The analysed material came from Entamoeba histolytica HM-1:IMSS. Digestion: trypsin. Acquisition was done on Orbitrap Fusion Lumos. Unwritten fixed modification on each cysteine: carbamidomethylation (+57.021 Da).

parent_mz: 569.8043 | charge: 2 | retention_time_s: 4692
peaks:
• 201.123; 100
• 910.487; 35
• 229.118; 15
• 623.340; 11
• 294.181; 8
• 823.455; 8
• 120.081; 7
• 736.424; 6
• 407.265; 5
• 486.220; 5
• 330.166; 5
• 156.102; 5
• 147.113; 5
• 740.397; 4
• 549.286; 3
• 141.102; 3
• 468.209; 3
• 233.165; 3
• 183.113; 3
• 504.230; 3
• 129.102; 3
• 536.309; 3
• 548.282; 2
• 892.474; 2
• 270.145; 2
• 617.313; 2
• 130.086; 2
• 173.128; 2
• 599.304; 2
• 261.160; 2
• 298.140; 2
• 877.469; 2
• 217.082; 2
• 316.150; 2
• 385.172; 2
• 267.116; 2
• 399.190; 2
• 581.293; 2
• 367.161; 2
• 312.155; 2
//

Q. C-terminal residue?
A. Residue: lysine (K).

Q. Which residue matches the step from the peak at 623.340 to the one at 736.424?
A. A gap of 113.084 fits leucine or isoleucine (L/I), residue mass 113.084.

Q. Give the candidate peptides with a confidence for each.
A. DISSISELFK, 99%

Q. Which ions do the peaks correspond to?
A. 120.081 [immonium F] | 129.102 [y1-H2O+] | 130.086 [y1-NH3+] | 147.113 [y1+] | 201.123 [a2+] | 217.082 [SE internal] | 229.118 [b2+] | 233.165 [LF-CO internal] | 261.160 [LF internal] | 294.181 [y2+] | 298.140 [b3-H2O+] | 312.155 [ISE-H2O internal] | 316.150 [b3+] | 330.166 [ISE internal] | 385.172 [b4-H2O+] | 407.265 [y3+] | 536.309 [y4+] | 623.340 [y5+] | 736.424 [y6+] | 823.455 [y7+] | 892.474 [y8-H2O+] | 910.487 [y8+]

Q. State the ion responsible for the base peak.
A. Ion: a2+. m/z: 201.123. Corresponds to the first 2 residues (DI), charge 1+, minus CO.

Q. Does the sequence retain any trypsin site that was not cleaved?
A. No site was missed.

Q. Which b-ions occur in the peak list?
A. b2 and b3.